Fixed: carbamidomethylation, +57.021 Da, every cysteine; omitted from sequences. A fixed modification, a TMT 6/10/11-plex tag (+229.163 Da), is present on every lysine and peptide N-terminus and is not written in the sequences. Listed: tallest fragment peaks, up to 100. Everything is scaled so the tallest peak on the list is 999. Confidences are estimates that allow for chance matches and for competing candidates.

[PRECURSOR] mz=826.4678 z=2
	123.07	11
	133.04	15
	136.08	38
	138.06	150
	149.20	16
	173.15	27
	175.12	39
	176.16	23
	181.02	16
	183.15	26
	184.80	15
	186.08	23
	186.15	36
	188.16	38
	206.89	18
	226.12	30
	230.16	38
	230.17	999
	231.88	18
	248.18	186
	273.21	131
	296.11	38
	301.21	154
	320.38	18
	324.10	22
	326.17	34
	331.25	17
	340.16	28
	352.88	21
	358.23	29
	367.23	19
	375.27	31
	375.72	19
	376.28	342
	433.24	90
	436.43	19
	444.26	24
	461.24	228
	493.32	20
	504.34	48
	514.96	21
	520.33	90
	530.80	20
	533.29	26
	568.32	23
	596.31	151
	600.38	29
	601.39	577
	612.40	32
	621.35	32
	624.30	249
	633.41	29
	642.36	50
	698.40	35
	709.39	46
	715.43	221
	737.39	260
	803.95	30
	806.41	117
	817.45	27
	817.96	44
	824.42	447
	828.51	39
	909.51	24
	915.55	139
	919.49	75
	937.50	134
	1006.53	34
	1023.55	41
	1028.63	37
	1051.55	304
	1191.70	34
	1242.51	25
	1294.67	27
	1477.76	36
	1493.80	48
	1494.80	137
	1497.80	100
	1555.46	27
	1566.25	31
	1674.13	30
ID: ACYLSINPQK
Certainty: 99%
Alternative assignments: -
PTMs: only the fixed ones
Formula: C68[13C]8H124N16[15N]2O20S
Theoretical neutral mass: 1650.9169 Da
Explained intensity: 74%
Bonds covered: 9 of 9
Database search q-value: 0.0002
Assignments:
m/z 133.04: Imm-C(cam)
m/z 136.08: Imm-Y
m/z 226.12: int PQ
m/z 230.17: whole tag
m/z 273.21: a1
m/z 296.11: int CY-CO
m/z 301.21: b1
m/z 324.10: int CY
m/z 340.16: int NPQ
m/z 376.28: y1
m/z 433.24: a2
m/z 461.24: b2
m/z 504.34: y2
m/z 596.31: a3
m/z 601.39: y3
m/z 624.30: b3
m/z 698.40: y4-NH3
m/z 709.39: a4
m/z 715.43: y4
m/z 737.39: b4
m/z 806.41: b5-H2O
m/z 817.45: parent-H2O(2+)
m/z 817.96: parent-NH3(2+)
m/z 824.42: b5
m/z 828.51: y5
m/z 909.51: a6
m/z 915.55: y6
m/z 919.49: b6-H2O
m/z 937.50: b6
m/z 1023.55: a7
m/z 1028.63: y7
m/z 1051.55: b7
m/z 1191.70: y8

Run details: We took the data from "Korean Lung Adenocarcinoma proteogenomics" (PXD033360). In terms of species, the sample is from Homo sapiens. Recorded for this sample: material: lung tissue; clinical group: never-smoker lung adenocarcinoma without EGFR or ALK alteration; extract: tryptic peptides, high-pH reversed-phase fraction, global proteome; fraction: 19. Proteolytic enzyme: trypsin. The peptide ions were fragmented by HCD; the mass spectrometer was Q Exactive.